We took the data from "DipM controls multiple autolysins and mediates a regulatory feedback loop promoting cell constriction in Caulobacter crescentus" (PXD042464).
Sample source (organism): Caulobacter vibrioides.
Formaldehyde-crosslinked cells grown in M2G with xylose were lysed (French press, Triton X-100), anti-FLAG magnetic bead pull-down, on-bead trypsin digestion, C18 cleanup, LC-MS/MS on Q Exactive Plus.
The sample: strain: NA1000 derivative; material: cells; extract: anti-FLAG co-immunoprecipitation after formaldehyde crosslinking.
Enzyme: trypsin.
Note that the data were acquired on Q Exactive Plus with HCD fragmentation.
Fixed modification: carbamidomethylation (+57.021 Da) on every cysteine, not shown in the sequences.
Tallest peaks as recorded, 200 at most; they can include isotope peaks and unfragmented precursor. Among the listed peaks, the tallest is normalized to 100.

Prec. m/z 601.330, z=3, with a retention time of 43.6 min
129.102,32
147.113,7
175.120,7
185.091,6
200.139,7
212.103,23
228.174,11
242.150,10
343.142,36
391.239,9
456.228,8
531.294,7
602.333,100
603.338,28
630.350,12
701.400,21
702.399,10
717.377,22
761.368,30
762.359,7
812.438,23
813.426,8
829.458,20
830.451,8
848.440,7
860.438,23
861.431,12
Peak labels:
  147.11 y1 +K
  391.24 y3 +ML
  701.40 y6 +VPN
  829.46 y7 +Q
  761.37 b7
  860.44 b8 +V
  129.10 y1-H2O
  812.44 y7-NH3
  343.14 int. PNM
  456.23 int. PNML
  702.40 y6 M+1
Likeliest peptide: TEKTTAEVIQVPNMLK (confidence 0.90)
PTMs: none; Molecular formula: C78H136N20O26S; Theoretical neutral mass: 1800.9655 Da; Species: Caulobacter vibrioides; Measured neutral mass: 1800.968 Da; Order not fixed by the main ion series: T1-E7, V11-N13, M14-L15